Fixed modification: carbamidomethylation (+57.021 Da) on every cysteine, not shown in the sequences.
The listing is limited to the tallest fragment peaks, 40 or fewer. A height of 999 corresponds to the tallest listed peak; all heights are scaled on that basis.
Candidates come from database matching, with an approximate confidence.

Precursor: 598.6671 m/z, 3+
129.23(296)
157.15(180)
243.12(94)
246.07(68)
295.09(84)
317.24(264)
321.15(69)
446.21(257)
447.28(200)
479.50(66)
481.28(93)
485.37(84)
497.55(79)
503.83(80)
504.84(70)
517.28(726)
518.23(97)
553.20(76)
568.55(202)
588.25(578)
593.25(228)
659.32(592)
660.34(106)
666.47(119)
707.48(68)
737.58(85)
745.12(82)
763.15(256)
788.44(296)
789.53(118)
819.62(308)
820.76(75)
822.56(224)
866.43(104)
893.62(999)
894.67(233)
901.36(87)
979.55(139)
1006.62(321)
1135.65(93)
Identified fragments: y2 = 246.07, y3 = 317.24, y4 = 446.21, y5 = 517.28, y6 = 588.25, y7 = 659.32, y8 = 788.44, y9 = 901.36, y14(3+) = 485.37, y15(2+) = 763.15, y16(2+) = 819.62, b1 = 157.15, b6 = 707.48, b7 = 822.56, b8 = 893.62, b9 = 1006.62, b9(2+) = 503.83, b10 = 1135.65, b10(2+) = 568.55, y7-18(2+) = 321.15, y5+i = 518.23, y7+i = 660.34, y8+i = 789.53, b8+i = 894.67
Peptide candidates:
- (carb)-IIARPIDALEAAAEAAR - probable, 85%
Formula: C77H132N24O25
Explained intensity: 77%
Residues whose order the peaks leave open: R4-I6, A16-R17

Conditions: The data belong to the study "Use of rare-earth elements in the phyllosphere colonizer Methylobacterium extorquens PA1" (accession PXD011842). This one is from Methylorubrum extorquens PA1. Recorded for this sample: strain: PA1; material: bacterial cells. Enzyme used for proteolysis: trypsin. Precursors were fragmented using HCD; instrument: Orbitrap Fusion. Fragments were measured at unit resolution, so match them within 0.5 m/z.